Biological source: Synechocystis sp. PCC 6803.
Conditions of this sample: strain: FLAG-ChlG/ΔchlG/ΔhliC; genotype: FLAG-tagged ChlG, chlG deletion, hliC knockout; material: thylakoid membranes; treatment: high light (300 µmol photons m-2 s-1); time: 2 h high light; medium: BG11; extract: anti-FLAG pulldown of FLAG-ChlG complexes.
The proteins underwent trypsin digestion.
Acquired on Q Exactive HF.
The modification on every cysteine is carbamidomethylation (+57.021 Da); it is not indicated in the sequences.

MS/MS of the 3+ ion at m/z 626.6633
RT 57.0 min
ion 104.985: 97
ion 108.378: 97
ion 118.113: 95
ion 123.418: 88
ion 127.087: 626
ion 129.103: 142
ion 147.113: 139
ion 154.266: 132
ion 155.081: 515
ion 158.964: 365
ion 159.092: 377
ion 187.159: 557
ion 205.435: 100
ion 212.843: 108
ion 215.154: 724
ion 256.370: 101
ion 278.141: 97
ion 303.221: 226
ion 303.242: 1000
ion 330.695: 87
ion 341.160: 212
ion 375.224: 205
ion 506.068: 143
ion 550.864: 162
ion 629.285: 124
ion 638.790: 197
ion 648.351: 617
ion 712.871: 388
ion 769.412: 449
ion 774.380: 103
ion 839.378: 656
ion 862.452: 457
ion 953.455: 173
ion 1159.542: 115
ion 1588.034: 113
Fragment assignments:
a2+ 127.087
y1-H2O+ 129.103
y1+ 147.113
b2+ 155.081
imm(W) 159.092
b3+ 341.160
y3+ 375.224
y12++ 648.351
y13++ 712.871
y14++ 769.412
y15++ 862.452
Best match: GPWLEPLRGPN(+0.98)GLDLDK
Estimated probability: 75%